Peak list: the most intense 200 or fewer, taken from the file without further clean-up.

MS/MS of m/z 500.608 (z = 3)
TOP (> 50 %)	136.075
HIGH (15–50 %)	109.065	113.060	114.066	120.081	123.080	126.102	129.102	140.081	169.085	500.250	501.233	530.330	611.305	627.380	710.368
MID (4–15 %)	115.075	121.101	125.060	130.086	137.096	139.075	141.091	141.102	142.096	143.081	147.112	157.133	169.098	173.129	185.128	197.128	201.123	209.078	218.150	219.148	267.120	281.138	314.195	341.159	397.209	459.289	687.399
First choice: VPIADVDYPAVAAAK
Conf.: 99%
Mods: none
Calculated mass: 1498.8031 Da
Intensity explained: 42%
Cleavages seen: 7 of 14
Observed mass: 1498.802 Da
Fragment ions: 129.102 y1-H2O, 130.086 y1-NH3, 136.075 imm(Y), 147.112 y1, 197.128 b2, 201.123 y2-NH3, 218.150 y2, 314.195 y7++, 397.209 PIAD internal, 459.289 y5, 530.330 y6, 611.305 PIADVD internal, 627.380 y7, 710.368 b7

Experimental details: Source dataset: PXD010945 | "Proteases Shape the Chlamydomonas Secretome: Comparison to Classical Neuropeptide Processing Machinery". The sample under study is from Chlamydomonas reinhardtii. Sample conditions: material: soluble secretome of mating gametes; extract: SDS-PAGE gel slice, tryptic digest. Proteolysis: trypsin. Tandem mass spectra were obtained on Orbitrap Fusion.